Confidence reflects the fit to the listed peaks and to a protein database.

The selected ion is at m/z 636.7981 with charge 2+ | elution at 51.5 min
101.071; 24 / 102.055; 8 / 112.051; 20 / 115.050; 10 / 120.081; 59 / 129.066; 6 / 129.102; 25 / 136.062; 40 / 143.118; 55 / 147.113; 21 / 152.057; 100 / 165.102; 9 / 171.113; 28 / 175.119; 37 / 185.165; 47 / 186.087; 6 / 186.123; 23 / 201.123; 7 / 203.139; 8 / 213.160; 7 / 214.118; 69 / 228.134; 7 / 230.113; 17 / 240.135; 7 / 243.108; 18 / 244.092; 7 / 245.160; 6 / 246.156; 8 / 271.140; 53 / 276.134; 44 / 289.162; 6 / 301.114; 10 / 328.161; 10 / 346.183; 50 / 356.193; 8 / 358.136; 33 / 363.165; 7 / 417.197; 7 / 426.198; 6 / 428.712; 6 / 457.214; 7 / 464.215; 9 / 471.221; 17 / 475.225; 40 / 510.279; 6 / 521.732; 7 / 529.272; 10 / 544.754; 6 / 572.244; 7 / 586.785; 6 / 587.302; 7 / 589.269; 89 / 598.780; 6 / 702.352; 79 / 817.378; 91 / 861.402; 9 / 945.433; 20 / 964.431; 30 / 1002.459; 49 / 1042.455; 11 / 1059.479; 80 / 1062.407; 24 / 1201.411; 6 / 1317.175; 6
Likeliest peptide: (carb)-GIGGQDLNEGNR - 99%
Modifications: carbamylation on the N-terminus
Molecular formula: C49H81N19O21
Theoretical neutral mass: 1271.5854 Da
Mass error: -3.0 ppm
Explained intensity: 63%
Bond coverage: 11 of 11
Protein: Plastin-2 (LCP1, P13796)
Protein's organism: Homo sapiens
Neutral mass: 1271.582 Da
Ion assignments: 101.071 immonium Q; 102.055 immonium E; 115.050 int(GG); 143.118 int(IG-CO); 171.113 int(IG); 175.119 y1; 186.087 int(GQ); 186.123 a2; 214.118 b2; 228.134 int(LN); 243.108 int(GGQ); 244.092 int(QD); 271.140 b3; 289.162 y2; 301.114 int(GQD); 328.161 b4; 346.183 y3; 356.193 int(IGGQ); 358.136 int(GGQD); 457.214 y4-H2O; 464.215 y8-H2O++; 471.221 int(QDLN); 475.225 y4; 521.732 y10-NH3++; 572.244 y5-NH3; 586.785 y11++; 589.269 y5; 702.352 y6; 817.378 y7; 945.433 y8; 1002.459 y9; 1042.455 y10-NH3; 1059.479 y10

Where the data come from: Sample: Homo sapiens. Metastatic castration resistant prostate cancer tissues obtained at rapid autopsy were profiled by phosphoproteomics and integrated with mutational and transcriptomic data to infer activated kinases and signaling networks per patient. Patient pathway profiles were compared with prostate cancer cell lines such as 22Rv1. Fragmentation | HCD.